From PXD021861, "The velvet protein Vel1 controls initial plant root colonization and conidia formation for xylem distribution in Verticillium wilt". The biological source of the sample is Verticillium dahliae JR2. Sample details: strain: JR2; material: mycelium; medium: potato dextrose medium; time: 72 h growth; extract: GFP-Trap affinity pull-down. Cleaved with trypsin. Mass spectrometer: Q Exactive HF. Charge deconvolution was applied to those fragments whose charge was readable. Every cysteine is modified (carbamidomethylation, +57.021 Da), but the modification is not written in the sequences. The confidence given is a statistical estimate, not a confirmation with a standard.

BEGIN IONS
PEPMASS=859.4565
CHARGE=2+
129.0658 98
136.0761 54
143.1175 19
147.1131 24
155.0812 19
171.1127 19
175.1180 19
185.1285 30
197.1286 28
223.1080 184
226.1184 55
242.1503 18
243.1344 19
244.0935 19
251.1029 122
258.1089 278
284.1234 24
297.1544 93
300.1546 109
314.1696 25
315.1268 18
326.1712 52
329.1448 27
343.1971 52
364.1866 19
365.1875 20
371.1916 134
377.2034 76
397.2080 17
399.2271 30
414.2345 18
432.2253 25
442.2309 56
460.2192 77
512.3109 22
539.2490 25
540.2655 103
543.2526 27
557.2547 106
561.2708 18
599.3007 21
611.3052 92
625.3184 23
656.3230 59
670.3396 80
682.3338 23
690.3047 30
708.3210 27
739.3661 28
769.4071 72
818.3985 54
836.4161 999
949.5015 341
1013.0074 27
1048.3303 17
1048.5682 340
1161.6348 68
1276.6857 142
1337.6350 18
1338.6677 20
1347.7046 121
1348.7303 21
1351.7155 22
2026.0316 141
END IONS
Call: GAEIADIVLPGAAYTEK
Match probability: 0.99
Alternative assignments: none found
PTMs: none
Chemical formula: C77H124N18O26
Calculated monoisotopic mass: 1716.8934 Da
Precursor mass error: +2.9 ppm
Cleavages seen: 14 of 16
Order not shown by the fragments: G1-A2, T15-E16
Ion assignments: 129.0658 = b2, 136.0761 = imm(Y), 147.1131 = y1, 155.0812 = internal-PG, 185.1285 = internal-IA, 226.1184 = internal-PGA, 243.1344 = internal-EI, 258.1089 = b3, 297.1544 = internal-PGAA, 300.1546 = internal-IAD, 314.1696 = internal-AEI, 343.1971 = a4, 371.1916 = b4, 377.2034 = y3, 399.2271 = internal-ADIV, 414.2345 = a5, 442.2309 = b5, 460.2192 = internal-PGAAY, 539.2490 = b6-H2O, 540.2655 = y4, 557.2547 = b6, 561.2708 = internal-PGAAYT, 611.3052 = y5, 670.3396 = b7, 682.3338 = y6, 739.3661 = y7, 769.4071 = b8, 818.3985 = y8-H2O, 836.4161 = y8, 949.5015 = y9, 1048.5682 = y10, 1161.6348 = y11, 1276.6857 = y12, 1347.7046 = y13